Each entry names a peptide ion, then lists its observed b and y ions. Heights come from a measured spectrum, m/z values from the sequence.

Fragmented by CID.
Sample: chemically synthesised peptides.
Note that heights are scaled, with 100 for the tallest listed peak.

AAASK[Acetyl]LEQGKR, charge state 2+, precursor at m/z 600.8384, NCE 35
529.801 : 100 = y9^2+; 730.421 : 90 = y6; 494.283 : 73 = y8^2+; 617.337 : 66 = y5; 488.294 : 62 = y4;
565.320 : 44 = y10^2+; 360.235 : 36 = y3; 987.558 : 30 = y8; 900.526 : 29 = y7; 471.256 : 28 = b5;
713.383 : 28 = b7; 584.340 : 27 = b6; 1058.595 : 15 = y9; 450.767 : 13 = y7^2+; 841.441 : 13 = b8;
1026.558 : 13 = b10; 175.119 : 11 = y1; 303.214 : 7 = y2; 898.463 : 7 = b9; 214.119 : 5 = b3;
301.151 : 5 = b4; 513.783 : 5 = b10^2+; 309.172 : 4 = y5^2+; 365.714 : 3 = y6^2+; 449.735 : 3 = b9^2+;
357.195 : 2 = b7^2+; 292.674 : 1 = b6^2+; 421.224 : 1 = b8^2+

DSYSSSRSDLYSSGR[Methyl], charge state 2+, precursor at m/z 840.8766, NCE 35
783.327 : 100 = b7; 696.367 : 27 = y6; 985.386 : 24 = b9; 898.427 : 7 = y8; 1492.619 : 5 = b14;
870.359 : 4 = b8; 1261.533 : 4 = b11; 583.283 : 3 = y5; 739.847 : 3 = y13^2+; 811.394 : 3 = y7;
1098.470 : 3 = b10; 420.220 : 2 = y4; 1348.565 : 2 = b12; 527.767 : 1 = y9^2+; 571.283 : 1 = y10^2+;
1435.597 : 1 = b13

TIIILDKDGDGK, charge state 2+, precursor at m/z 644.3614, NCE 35
537.295 : 100 = y10^2+; 847.416 : 79 = y8; 1084.589 : 67 = b10; 960.500 : 63 = y9; 734.332 : 48 = y7;
1073.584 : 45 = y10; 328.223 : 36 = b3; 619.305 : 36 = y6; 912.540 : 29 = b8; 215.139 : 23 = b2;
376.183 : 23 = y4; 204.134 : 20 = y2; 441.307 : 19 = b4; 480.753 : 16 = y9^2+; 491.210 : 11 = y5;
554.391 : 7 = b5; 669.418 : 7 = b6; 593.838 : 5 = y11^2+; 310.156 : 4 = y6^2+; 424.211 : 3 = y8^2+;
969.562 : 3 = b9; 1141.610 : 3 = b11; 319.161 : 2 = y3; 571.309 : 2 = b11^2+; 456.774 : 1 = b8^2+

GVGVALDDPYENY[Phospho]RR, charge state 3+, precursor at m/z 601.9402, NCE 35
746.317 : 100 = y11^2+; 824.362 : 35 = y13^2+; 710.798 : 27 = y10^2+; 824.415 : 22 = b9; 654.256 : 17 = y9^2+;
539.229 : 11 = y7^2+; 313.187 : 7 = b4; 795.851 : 5 = y12^2+; 384.224 : 4 = b5; 497.308 : 4 = b6;
214.119 : 3 = b3; 409.171 : 2 = y5^2+; 574.250 : 2 = y3; 873.896 : 2 = y14^2+

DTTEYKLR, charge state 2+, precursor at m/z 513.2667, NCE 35
455.753 : 100 = y7^2+; 405.229 : 77 = y6^2+; 579.361 : 69 = y4; 708.404 : 39 = y5; 809.452 : 33 = y6;
416.298 : 24 = y3; 288.203 : 17 = y2; 447.172 : 17 = b4; 175.119 : 10 = y1; 217.082 : 7 = b2;
851.415 : 6 = b7; 290.184 : 4 = y4^2+; 610.235 : 4 = b5; 354.706 : 3 = y5^2+; 318.130 : 1 = b3;
426.211 : 1 = b7^2+

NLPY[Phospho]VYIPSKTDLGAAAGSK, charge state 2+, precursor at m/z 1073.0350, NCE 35
1202.638 : 100 = y13; 959.471 : 61 = y18^2+; 943.432 : 29 = b7; 1040.485 : 23 = b8; 674.383 : 12 = y8;
830.348 : 11 = b6; 1315.722 : 11 = y14; 1471.687 : 10 = b12; 1478.785 : 10 = y15; 1016.014 : 8 = y19^2+;
999.982 : 4 = b19^2+; 561.299 : 3 = y7; 667.285 : 3 = b5; 890.458 : 3 = y10; 910.945 : 3 = y17^2+;
1018.553 : 3 = y11; 1577.853 : 3 = y16; 789.410 : 2 = y9; 1105.585 : 2 = y12; 1584.771 : 2 = b13;
1712.829 : 2 = b15; 1783.867 : 2 = b16; 1917.936 : 2 = y18; 362.203 : 1 = y4; 433.241 : 1 = y5;
504.278 : 1 = y6; 553.296 : 1 = y12^2+; 568.217 : 1 = b4; 892.437 : 1 = b16^2+; 927.956 : 1 = b17^2+;
956.466 : 1 = b18^2+; 1641.792 : 1 = b14; 1820.883 : 1 = y17

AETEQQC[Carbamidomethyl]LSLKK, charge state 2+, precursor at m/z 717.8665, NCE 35
617.827 : 100 = y10^2+; 1004.556 : 24 = y8; 876.497 : 21 = y7; 475.324 : 18 = y4; 748.439 : 18 = y6;
1234.646 : 10 = y10; 682.348 : 9 = y11^2+; 567.303 : 8 = y9^2+; 588.408 : 8 = y5; 687.294 : 8 = b6;
1133.598 : 8 = y9; 960.409 : 7 = b8; 275.208 : 5 = y2; 388.292 : 5 = y3; 502.781 : 5 = y8^2+;
1160.525 : 5 = b10; 559.236 : 4 = b5; 302.135 : 3 = b3; 431.177 : 3 = b4; 847.325 : 3 = b7;
1047.441 : 3 = b9; 1288.620 : 3 = b11; 644.814 : 2 = b11^2+

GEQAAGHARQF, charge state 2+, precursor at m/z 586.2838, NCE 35
715.363 : 100 = y6; 503.744 : 63 = b10^2+; 786.401 : 62 = y7; 521.283 : 45 = y4; 493.252 : 44 = y9^2+;
450.246 : 35 = y3; 857.438 : 35 = y8; 658.342 : 33 = y5; 651.284 : 29 = b7; 722.322 : 27 = b8;
878.423 : 22 = b9; 386.167 : 19 = b4; 439.715 : 18 = b9^2+; 315.130 : 16 = b3; 457.204 : 12 = b5;
429.222 : 10 = y8^2+; 393.704 : 8 = y7^2+; 187.071 : 7 = b2; 514.226 : 7 = b6; 294.145 : 6 = y2;
329.675 : 5 = y5^2+; 358.185 : 4 = y6^2+; 557.773 : 4 = y10^2+; 166.086 : 2 = y1

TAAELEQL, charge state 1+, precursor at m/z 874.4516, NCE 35
743.357 : 100 = b7; 615.298 : 18 = b6; 486.256 : 6 = b5; 702.367 : 5 = y6; 502.287 : 3 = y4;
631.330 : 3 = y5; 373.172 : 1 = b4; 389.203 : 1 = y3

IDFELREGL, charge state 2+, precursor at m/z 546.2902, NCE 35
863.462 : 100 = y7; 587.351 : 57 = y5; 432.235 : 55 = y7^2+; 474.267 : 45 = y4; 716.394 : 37 = y6;
229.118 : 31 = b2; 480.743 : 31 = b8^2+; 505.229 : 29 = b4; 774.414 : 22 = b6; 978.489 : 20 = y8;
376.187 : 12 = b3; 618.313 : 12 = b5; 903.457 : 12 = b7; 960.479 : 12 = b8; 318.166 : 6 = y3;
489.748 : 6 = y8^2+; 189.123 : 4 = y2; 452.232 : 2 = b7^2+

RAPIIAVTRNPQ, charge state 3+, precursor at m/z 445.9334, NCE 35
546.835 : 100 = b10^2+; 361.240 : 72 = b7^2+; 615.321 : 67 = y5; 311.705 : 54 = b6^2+; 622.404 : 46 = b6;
551.366 : 42 = b5; 411.763 : 38 = b8^2+; 358.172 : 37 = y3; 514.273 : 29 = y4; 244.129 : 27 = y2;
393.217 : 27 = y7^2+; 489.814 : 25 = b9^2+; 595.362 : 23 = b11^2+; 438.282 : 22 = b4; 714.389 : 13 = y6;
308.164 : 11 = y5^2+; 147.076 : 6 = y1; 785.426 : 6 = y7; 276.187 : 5 = b5^2+; 721.472 : 5 = b7;
325.198 : 2 = b3; 590.346 : 2 = y11^2+; 257.640 : 1 = y4^2+

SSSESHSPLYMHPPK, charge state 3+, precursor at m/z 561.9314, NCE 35
755.361 : 100 = y13^2+; 341.218 : 29 = y3; 672.288 : 26 = b12^2+; 647.324 : 18 = y11^2+; 772.381 : 14 = y6;
711.845 : 12 = y12^2+; 799.322 : 11 = b8; 603.808 : 9 = y10^2+; 491.763 : 7 = y8^2+; 535.279 : 7 = y9^2+;
609.318 : 7 = y5; 702.269 : 7 = b7; 443.236 : 6 = y7^2+; 244.166 : 5 = y2; 478.178 : 5 = b5;
982.518 : 5 = y8; 386.694 : 4 = y6^2+; 769.341 : 4 = b14^2+; 912.406 : 4 = b9; 1206.510 : 4 = b11;
175.071 : 3 = b2; 538.238 : 3 = b10^2+; 391.146 : 2 = b4; 456.707 : 2 = b9^2+; 615.237 : 2 = b6;
720.814 : 2 = b13^2+; 1069.550 : 2 = y9; 1075.469 : 2 = b10

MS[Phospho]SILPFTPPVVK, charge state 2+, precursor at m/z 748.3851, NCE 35
884.524 : 100 = y8; 539.355 : 17 = y5; 997.608 : 13 = y9; 612.246 : 11 = b5; 499.162 : 9 = b4;
640.403 : 7 = y6; 442.302 : 2 = y4; 787.471 : 2 = y7; 856.367 : 2 = b7; 957.415 : 2 = b8

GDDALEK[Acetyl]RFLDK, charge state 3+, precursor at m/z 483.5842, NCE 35
638.848 : 100 = y10^2+; 545.816 : 90 = y8^2+; 581.335 : 22 = y9^2+; 489.274 : 16 = y7^2+; 424.753 : 12 = y6^2+;
472.204 : 11 = b5; 173.056 : 10 = b2; 464.230 : 10 = b8^2+; 288.083 : 9 = b3; 359.120 : 7 = b4;
339.700 : 4 = y5^2+; 375.224 : 3 = y3; 651.820 : 3 = b11^2+; 696.362 : 3 = y11^2+; 262.140 : 2 = y2;
522.292 : 2 = y4; 147.113 : 1 = y1; 601.246 : 1 = b6